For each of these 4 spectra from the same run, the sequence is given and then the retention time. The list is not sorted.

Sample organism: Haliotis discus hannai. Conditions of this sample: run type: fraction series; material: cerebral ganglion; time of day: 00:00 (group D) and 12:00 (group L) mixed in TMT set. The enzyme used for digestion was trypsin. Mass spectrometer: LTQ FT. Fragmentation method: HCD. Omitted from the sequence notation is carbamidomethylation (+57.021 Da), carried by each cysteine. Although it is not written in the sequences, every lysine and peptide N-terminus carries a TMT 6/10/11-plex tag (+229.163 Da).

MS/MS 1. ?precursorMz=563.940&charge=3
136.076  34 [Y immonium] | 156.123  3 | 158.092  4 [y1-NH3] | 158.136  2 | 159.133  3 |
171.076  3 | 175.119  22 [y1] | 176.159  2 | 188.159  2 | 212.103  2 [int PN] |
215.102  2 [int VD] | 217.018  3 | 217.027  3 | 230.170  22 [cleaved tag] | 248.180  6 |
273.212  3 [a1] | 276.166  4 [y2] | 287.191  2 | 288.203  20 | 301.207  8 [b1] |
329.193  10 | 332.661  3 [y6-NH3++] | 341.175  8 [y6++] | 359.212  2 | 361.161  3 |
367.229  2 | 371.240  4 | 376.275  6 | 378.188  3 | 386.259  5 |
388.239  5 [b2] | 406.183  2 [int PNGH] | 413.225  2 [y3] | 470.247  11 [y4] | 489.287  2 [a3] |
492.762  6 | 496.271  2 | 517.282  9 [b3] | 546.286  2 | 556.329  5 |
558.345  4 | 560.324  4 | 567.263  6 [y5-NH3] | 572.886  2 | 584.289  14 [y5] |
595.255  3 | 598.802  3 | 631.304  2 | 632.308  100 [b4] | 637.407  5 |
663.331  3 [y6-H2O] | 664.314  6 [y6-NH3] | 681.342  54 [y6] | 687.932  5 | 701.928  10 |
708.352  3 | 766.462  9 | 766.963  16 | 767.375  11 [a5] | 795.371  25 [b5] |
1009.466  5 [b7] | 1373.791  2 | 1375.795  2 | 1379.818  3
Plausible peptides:
1. ASEDYVDPNGHTR (confidence 99%)
Elution time: 12.1 minutes

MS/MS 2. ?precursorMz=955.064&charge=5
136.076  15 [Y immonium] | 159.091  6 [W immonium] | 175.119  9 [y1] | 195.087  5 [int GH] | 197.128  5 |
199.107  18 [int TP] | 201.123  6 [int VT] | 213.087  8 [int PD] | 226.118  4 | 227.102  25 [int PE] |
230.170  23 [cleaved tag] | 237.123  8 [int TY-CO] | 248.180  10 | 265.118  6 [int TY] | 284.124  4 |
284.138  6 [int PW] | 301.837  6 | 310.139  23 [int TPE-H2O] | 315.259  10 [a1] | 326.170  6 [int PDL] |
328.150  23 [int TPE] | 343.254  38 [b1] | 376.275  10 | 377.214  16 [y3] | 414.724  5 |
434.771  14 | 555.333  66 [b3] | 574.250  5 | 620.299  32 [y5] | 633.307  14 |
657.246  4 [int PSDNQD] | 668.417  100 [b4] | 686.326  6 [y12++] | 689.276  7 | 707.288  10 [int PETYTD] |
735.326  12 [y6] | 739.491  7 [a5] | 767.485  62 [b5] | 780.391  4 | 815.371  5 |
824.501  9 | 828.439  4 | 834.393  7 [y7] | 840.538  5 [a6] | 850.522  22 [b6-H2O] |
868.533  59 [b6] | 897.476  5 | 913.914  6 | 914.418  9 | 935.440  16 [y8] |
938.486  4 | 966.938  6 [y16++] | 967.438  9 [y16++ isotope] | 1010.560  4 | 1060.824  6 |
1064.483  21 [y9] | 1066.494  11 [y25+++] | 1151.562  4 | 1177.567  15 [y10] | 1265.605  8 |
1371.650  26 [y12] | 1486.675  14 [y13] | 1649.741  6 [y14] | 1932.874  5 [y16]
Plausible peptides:
1. LPDLVTPETYTDPSDNQDKHNPWYN(deam)GHIETVDQDTTR (confidence 99%)
Elution time: 73.8 minutes

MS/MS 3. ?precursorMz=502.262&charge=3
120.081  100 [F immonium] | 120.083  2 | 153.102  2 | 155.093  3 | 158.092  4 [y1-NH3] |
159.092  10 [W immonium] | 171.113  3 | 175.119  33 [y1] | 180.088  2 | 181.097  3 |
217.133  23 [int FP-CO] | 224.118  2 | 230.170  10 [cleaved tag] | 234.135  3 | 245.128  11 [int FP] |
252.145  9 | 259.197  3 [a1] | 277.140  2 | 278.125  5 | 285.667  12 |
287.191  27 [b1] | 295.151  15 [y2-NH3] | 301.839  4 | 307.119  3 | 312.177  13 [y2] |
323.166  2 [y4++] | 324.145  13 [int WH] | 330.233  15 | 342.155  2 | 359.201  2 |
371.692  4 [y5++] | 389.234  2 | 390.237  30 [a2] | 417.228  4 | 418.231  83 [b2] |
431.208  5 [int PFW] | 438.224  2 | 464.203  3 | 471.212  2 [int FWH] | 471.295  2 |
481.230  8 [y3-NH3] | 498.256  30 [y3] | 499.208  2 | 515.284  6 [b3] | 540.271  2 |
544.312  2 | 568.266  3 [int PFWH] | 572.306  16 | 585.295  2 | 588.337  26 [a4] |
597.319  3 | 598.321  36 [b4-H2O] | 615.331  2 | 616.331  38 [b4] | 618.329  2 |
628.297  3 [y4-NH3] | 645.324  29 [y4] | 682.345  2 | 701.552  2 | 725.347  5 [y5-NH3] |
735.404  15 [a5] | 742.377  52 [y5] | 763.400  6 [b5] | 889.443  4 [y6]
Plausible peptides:
1. GMPTFPFWHR (confidence 99%)
Elution time: 74.7 minutes

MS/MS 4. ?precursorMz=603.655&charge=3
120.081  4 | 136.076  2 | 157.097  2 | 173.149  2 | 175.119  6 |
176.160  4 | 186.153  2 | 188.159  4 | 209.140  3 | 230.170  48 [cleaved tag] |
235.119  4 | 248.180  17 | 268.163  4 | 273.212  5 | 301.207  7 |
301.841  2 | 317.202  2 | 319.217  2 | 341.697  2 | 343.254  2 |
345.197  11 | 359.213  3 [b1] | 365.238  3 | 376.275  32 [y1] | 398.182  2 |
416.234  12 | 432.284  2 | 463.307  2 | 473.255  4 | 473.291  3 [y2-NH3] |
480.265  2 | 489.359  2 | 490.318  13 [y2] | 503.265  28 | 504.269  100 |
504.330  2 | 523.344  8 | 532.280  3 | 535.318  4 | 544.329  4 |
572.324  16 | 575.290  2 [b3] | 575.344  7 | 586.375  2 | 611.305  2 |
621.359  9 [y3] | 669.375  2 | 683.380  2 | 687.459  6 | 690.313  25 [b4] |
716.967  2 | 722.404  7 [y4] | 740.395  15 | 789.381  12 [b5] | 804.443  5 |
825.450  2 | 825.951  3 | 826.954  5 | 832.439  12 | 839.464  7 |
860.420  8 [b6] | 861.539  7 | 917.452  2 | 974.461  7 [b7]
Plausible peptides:
1. ESEDVANLTMNK (confidence 99%)
Elution time: 43.9 minutes